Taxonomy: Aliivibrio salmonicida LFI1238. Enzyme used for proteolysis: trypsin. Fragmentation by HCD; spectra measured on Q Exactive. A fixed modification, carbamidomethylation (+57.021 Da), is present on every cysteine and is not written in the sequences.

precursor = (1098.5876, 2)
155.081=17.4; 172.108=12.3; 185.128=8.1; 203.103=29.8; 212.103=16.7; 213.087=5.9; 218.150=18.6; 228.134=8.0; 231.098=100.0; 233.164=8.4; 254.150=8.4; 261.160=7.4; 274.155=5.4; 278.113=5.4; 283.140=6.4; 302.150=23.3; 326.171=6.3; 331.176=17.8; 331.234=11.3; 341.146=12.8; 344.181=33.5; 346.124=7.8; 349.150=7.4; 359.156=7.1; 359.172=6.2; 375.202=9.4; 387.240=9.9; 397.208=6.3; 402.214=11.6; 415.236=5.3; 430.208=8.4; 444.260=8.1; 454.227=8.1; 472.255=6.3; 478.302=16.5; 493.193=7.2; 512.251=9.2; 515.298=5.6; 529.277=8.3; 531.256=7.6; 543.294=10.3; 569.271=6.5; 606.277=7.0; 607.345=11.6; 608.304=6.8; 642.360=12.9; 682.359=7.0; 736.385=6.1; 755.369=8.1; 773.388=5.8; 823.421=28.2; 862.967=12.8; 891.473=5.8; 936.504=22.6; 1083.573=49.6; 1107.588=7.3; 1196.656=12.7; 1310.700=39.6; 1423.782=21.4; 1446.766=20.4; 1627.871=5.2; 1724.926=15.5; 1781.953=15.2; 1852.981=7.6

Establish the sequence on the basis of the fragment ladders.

Since the precursor at m/z 1098.5876 has charge 2+, its neutral mass is 2195.161 Da.

Here is the y series, read from the C-terminus and starting from water plus a proton (19.018):
y2 218.150: +199.132 = tentatively A + K, order unknown
y3 331.234: +113.084 = L/I
y4 478.302: +147.068 = F
y5 607.345: +129.043 = E
y6 736.385: +129.040 = E
y7 823.421: +87.036 = S
y8 936.504: +113.083 = L/I
y9 1083.573: +147.069 = F
y10 1196.656: +113.083 = L/I
y11 1310.700: +114.044 = N
y12 1423.782: +113.082 = L/I
y14 1627.871: +204.089 = tentatively F + G, order unknown
y15 1724.926: +97.055 = P
y16 1781.953: +57.027 = G
y17 1852.981: +71.028 = A
Last y ion to whole peptide (MH+): 343.19 = a gap, left open

b series, reading in from the N-terminus, initial value a proton (1.007):
b2 231.098: +230.091 = tentatively E + T, or M + V, order unknown
b3 344.181: +113.083 = L/I
b ion 773.388: +429.207 = a gap, left open

Result: <gap 230.091>LAGP<gap 204.089>LNLFLSEEFL<gap 199.132>, incomplete where a mass is shown. L = Leu or Ile.

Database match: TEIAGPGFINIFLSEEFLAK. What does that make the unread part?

230.091 Da is TE, whose residues add up to 230.090.
204.089 Da is GF, whose residues add up to 204.090.
199.132 Da is AK, whose residues add up to 199.132.
The whole peptide comes to 2195.151 Da, against 2195.161 measured.

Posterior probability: 99%
Ion assignments:
GP internal	155.081
IA internal	185.128
a(2)	203.103
GPG internal	212.103
b(2)-18	213.087
y(2)	218.150
IN internal	228.134
b(2)	231.098
FI-28 internal	233.164
FI internal	261.160
AGPG internal	283.140
PGF internal	302.150
b(3)-18	326.171
y(3)	331.234
b(3)	344.181
SEE internal	346.124
GPGF internal	359.172
FIN internal	375.202
b(4)-18	397.208
PGFI internal	415.236
b(5)-18	454.227
y(4)	478.302
SEEF internal	493.193
PGFIN internal	529.277
y(5)	607.345
b(7)-18	608.304
PGFINI internal	642.360
y(6)	736.385
b(8)-18	755.369
b(8)	773.388
y(7)	823.421
y(15)^2	862.967
y(16)^2	891.473
y(8)	936.504
y(9)	1083.573
y(10)	1196.656
y(11)	1310.700
y(12)	1423.782
y(14)	1627.871
y(15)	1724.926
y(16)	1781.953
y(17)	1852.981